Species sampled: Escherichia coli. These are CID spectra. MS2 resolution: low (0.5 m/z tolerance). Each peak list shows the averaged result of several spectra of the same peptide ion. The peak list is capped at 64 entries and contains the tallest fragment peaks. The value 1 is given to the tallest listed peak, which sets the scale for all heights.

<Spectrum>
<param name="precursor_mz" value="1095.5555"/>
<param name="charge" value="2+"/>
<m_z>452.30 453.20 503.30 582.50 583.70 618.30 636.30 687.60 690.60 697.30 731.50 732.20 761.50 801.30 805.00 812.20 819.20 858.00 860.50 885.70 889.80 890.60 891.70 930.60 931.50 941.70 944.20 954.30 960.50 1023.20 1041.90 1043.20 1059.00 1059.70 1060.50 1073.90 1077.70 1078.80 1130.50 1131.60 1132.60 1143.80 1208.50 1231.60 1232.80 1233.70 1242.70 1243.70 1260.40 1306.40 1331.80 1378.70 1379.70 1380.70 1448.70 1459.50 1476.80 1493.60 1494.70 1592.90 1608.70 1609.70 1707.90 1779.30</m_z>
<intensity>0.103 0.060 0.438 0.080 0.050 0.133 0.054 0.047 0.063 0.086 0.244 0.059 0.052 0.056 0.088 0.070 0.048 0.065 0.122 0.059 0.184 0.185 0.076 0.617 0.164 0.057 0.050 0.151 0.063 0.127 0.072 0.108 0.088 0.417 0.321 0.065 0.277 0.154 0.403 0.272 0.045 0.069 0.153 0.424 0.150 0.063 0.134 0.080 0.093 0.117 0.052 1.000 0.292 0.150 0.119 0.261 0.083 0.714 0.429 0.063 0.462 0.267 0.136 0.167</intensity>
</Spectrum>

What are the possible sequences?
GLLQAVDDFTAEAQLDKAER
How sure: very strong, 99%

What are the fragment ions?
y4 503.30, y5 618.30, y6 731.50, y8 930.60, y9 1059.70, y10 1130.50, y11 1231.60, y12 1378.70, y13 1493.60, y14 1608.70, y14^2 805.00, y15 1707.90, y16^2 889.80, y17^2 954.30, b6 582.50, b7 697.30, b8 812.20, b12 1260.40, b13 1331.80, b14 1459.50, b18^2 944.20, y13-NH3 1476.80, b12-H2O 1242.70, y12 iso1 1379.70, y13 iso1 1494.70, y14 iso1 1609.70

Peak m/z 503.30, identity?
The ion y4 gives the peak at m/z 503.30; it corresponds to the last 4 residues (KAER), charge 1+.

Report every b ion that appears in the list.
b6, b7, b8, b12, b13, b14 and b18.